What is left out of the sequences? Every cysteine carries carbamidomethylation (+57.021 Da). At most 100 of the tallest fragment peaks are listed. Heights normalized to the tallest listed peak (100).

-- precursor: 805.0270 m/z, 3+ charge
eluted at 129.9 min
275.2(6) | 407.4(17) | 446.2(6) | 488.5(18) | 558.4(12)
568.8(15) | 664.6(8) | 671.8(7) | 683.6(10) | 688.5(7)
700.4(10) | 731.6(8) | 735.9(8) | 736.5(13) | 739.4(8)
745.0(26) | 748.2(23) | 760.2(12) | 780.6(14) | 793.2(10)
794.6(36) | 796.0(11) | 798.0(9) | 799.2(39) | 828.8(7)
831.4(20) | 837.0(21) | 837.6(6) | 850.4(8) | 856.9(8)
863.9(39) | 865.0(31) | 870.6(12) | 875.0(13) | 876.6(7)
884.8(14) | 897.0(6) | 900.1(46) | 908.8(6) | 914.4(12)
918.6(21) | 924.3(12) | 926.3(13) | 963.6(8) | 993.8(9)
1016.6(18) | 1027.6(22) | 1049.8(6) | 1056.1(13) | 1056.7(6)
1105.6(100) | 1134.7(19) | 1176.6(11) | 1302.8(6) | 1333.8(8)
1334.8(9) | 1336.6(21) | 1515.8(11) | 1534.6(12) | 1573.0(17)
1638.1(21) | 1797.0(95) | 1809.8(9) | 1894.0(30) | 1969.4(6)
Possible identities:
  ADAYVYDQPNCVVVMAEQGVGK (very likely)
Modified residues: only the fixed ones; Formula: C104H161N27O35S2; Mass error: -20.6 ppm; Intensity explained: 36%; Backbone bonds with an ion: 11 of 21; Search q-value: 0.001; From protein: Glutamine ABC transporter, glutamine-binding protein (glnH, A0A975GK33); Residues: 195-216
Peak labels: 488.5 y5, 688.5 y7, 918.6 y9, 1894.0 y17, 683.6 b6, 926.3 b8, 798.0 b14²⁺, 1797.0 b16, 963.6 b17²⁺, 1027.6 b18²⁺, 1056.1 b19²⁺, 1105.6 b20²⁺, 739.4 b13-H2O²⁺, 799.2 prec-H2O³⁺

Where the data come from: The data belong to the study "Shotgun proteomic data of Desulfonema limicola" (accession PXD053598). Sample source (organism): Desulfonema limicola str. Jadebusen. Cell pellets lysed in urea/thiourea buffer, reduced, alkylated, trypsin in-solution digest; 1 µg peptides on nanoRSLC trap plus 25 cm C18 column, 240-min gradient, captive spray ESI positive, amaZon speed ETD ion trap, top-20 MS/MS. The enzyme used for digestion was trypsin. MS instrument: Bruker Daltonics amaZon series. Low-resolution MS/MS; allow 0.5 m/z on fragment masses.